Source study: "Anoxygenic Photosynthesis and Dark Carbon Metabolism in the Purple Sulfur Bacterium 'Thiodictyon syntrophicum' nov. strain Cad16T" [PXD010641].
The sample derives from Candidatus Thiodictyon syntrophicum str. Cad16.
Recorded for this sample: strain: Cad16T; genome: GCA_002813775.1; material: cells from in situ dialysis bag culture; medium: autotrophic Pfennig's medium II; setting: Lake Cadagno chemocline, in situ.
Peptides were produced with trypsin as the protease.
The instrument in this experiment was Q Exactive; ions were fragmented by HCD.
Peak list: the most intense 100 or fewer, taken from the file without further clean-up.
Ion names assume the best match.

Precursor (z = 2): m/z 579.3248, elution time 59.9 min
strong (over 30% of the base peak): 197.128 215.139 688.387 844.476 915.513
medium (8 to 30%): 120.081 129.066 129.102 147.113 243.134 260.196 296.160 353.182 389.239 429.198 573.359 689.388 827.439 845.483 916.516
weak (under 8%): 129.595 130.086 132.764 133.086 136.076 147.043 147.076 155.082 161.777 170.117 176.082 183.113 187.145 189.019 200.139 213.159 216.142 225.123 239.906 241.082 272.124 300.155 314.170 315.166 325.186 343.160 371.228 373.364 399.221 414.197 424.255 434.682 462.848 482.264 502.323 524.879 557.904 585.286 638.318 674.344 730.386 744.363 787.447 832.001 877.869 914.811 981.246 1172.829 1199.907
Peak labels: 147.113 -> y1 +K, 260.196 -> y2 +I, 389.239 -> y3 +E, 502.323 -> y4 +I, 573.359 -> y5 +A, 688.387 -> y6 +D, 787.447 -> y7 +V, 844.476 -> y8 +G, 915.513 -> y9 +A, 243.134 -> b2 +EI, 314.170 -> b3 +A, 585.286 -> b6 +GVD, 129.102 -> y1-H2O, 130.086 -> y1-NH3, 371.228 -> y3-H2O, 225.123 -> b2-H2O, 296.160 -> b3-H2O, 353.182 -> b4-H2O, 638.318 -> b7-H2O, 215.139 -> a2, 129.066 -> int. AG, 272.124 -> int. GVD, 300.155 -> int. DAI, 343.160 -> int. AGVD, 399.221 -> int. VDAI, 429.198 -> int. DAIE, 216.142 -> a2+i, 689.388 -> y6+i, 845.483 -> y8+i, 916.516 -> y9+i
Peptide: EIAGVDAIEIK
Confidence: 99%
PTMs: none; Calculated monoisotopic mass: 1156.6340 Da; Precursor mass error: +0.9 ppm; Bond coverage: 9 of 10; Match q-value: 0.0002; Source protein: CYTH domain-containing protein (THSYN_15970, A0A2K8U9T7); Protein positions: 18-28; Species: Candidatus Thiodictyon; Precursor neutral mass: 1156.635 Da